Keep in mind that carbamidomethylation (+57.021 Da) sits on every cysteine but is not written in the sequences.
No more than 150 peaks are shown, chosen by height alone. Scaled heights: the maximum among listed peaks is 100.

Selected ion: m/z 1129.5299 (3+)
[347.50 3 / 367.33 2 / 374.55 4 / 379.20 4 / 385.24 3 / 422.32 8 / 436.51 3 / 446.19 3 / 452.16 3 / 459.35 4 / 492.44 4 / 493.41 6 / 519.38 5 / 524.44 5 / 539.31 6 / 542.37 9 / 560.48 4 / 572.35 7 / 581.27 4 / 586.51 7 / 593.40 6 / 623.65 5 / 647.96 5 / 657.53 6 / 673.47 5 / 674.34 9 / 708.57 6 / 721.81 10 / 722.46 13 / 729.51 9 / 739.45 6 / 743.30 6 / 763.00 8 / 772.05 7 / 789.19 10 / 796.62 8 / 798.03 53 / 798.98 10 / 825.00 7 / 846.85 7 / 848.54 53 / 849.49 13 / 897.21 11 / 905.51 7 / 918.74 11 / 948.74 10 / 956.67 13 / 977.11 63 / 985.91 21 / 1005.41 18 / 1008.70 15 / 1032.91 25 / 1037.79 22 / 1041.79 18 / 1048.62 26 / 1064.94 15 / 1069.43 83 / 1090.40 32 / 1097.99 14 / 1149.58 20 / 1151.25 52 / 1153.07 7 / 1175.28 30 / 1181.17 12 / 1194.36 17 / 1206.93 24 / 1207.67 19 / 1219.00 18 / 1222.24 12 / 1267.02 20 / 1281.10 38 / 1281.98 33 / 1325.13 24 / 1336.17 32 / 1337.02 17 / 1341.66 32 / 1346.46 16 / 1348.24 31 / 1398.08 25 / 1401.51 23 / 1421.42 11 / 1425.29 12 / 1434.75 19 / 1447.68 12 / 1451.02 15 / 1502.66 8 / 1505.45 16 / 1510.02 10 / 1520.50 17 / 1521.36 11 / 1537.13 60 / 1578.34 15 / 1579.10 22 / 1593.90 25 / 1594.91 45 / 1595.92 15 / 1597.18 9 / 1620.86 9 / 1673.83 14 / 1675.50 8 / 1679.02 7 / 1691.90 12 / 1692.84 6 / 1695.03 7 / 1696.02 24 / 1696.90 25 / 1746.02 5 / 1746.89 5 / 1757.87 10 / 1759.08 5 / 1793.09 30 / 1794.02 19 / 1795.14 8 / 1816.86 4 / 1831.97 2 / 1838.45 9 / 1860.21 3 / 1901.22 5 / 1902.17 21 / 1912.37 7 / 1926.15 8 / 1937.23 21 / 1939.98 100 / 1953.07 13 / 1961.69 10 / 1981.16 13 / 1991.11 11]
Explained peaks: y3 at 379.20, y4 at 492.44, y6 at 722.46, y9 at 1037.79, y14 at 1594.91, y14 2+ at 798.03, y15 at 1696.02, y15 2+ at 848.54, y17 2+ at 948.74, y18 at 1953.07, y18 2+ at 977.11, y25 2+ at 1398.08, b5 at 446.19, b6 at 593.40, b11 at 1149.58, b13 at 1434.75, b16 at 1691.90, b17 at 1793.09, b17 2+ at 897.21, b29 2+ at 1578.34, y15-NH3 at 1679.02, y14 isotope at 1595.92, b16 isotope at 1692.84, y15 isotope at 1696.90, b17 isotope at 1794.02
Peptide matches:
#1 ADDSGFQSNNLWVGSLTPETTESDLTELFGR (confidence 0.90)
Mods: none | Monoisotopic mass: 3385.5586 Da | Precursor mass error: +2.7 ppm | Matched intensity: 26% | Cleavages seen: 12 of 30

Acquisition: Sample species: Arabidopsis thaliana. Digest: trypsin. The peptides were measured on LTQ Orbitrap Velos. Expect fragment mass errors of up to 0.5 m/z.